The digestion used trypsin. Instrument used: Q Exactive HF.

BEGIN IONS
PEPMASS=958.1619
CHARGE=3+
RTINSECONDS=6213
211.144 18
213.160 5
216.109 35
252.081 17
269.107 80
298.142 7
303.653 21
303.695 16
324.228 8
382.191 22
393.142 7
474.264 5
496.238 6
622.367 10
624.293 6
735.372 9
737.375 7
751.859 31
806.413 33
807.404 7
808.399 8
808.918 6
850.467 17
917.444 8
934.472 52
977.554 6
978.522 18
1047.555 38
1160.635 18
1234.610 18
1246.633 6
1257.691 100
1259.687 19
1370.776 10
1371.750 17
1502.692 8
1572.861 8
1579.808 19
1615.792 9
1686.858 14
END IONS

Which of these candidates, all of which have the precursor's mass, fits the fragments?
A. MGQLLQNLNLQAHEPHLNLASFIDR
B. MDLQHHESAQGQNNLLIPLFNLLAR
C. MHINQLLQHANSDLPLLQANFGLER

C.

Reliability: very likely
Labelled peaks: 211.144 [internal-LP]; 269.107 [b2]; 324.228 [internal-LPL]; 382.191 [b3]; 474.264 [y4]; 496.238 [b4]; 624.293 [b5]; 735.372 [y6]; 737.375 [b6]; 751.859 [b13^2+]; 806.413 [y7]; 808.399 [b14^2+]; 850.467 [b7]; 917.444 [y8-17]; 934.472 [y8]; 978.522 [b8]; 1047.555 [y9]; 1160.635 [y10]; 1257.691 [y11]; 1370.776 [y12]; 1502.692 [b13]; 1572.861 [y14]; 1615.792 [b14]; 1686.858 [y15]